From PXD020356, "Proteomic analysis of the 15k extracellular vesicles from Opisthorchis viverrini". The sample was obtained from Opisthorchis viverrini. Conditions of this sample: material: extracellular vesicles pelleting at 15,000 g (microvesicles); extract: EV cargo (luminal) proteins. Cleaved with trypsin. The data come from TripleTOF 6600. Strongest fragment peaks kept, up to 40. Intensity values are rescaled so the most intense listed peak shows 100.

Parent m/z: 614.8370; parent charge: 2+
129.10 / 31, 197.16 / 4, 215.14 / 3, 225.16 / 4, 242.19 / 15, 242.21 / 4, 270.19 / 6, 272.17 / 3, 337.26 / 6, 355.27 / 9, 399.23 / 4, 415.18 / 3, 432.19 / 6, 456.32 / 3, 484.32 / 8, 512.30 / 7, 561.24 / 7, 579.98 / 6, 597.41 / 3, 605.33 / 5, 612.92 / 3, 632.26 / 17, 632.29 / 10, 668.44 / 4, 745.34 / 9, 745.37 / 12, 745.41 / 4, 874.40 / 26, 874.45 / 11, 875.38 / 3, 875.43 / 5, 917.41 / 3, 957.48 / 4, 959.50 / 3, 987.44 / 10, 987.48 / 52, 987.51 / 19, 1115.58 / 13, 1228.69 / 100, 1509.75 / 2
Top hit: LKLEIAEC[Carbamidomethyl]PR (0.99)
Modifications: carbamidomethylation on C8; Formula: C53H93N15O16S; Monoisotopic mass: 1227.6645 Da; Precursor error: -4.1 ppm; Source protein: t-SNARE coiled-coil homology domain-containing protein (T265_00165, A0A075AK11); Protein positions: 217-226; Observed mass: 1227.659 Da
Annotated peaks: 225.16 b2-NH3, 242.19 b2, 272.17 y2, 337.26 b3-H2O, 355.27 b3, 415.18 y3-NH3, 456.32 a4, 484.32 b4, 561.24 y4, 597.41 b5, 632.29 y5, 668.44 b6, 745.37 y6, 874.40 y7, 987.48 y8, 1115.58 y9